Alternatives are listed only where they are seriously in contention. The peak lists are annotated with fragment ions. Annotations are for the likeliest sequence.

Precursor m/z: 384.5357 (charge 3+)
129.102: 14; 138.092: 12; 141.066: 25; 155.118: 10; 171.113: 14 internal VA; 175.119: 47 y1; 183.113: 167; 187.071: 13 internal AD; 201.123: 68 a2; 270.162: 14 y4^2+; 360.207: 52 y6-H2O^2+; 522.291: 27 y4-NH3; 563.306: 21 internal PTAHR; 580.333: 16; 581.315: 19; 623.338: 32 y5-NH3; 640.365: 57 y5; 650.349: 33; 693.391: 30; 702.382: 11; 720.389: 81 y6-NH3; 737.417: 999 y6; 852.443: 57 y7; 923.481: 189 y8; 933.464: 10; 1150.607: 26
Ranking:
* EVADPTAHRR | 0.99
PTMs: none | Formula: C47H78N18O16 | Mass error: +0.8 ppm | Share of listed intensity explained: 82% | Bond coverage: 6 of 9 | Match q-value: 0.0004 | Neutral mass: 1150.585 Da | Order not shown by the fragments: E1-V2, A7-R9

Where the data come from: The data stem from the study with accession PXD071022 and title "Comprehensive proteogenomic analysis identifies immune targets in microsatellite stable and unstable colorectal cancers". Taxonomy: Homo sapiens. Sample details: material: primary tumor tissue (colon); clinical group: colorectal adenocarcinoma; extract: HLA class I peptides (W6/32 immunoprecipitation). Keep in mind that nobody digested this sample with a protease before measuring it. Data acquired on Orbitrap Ascend.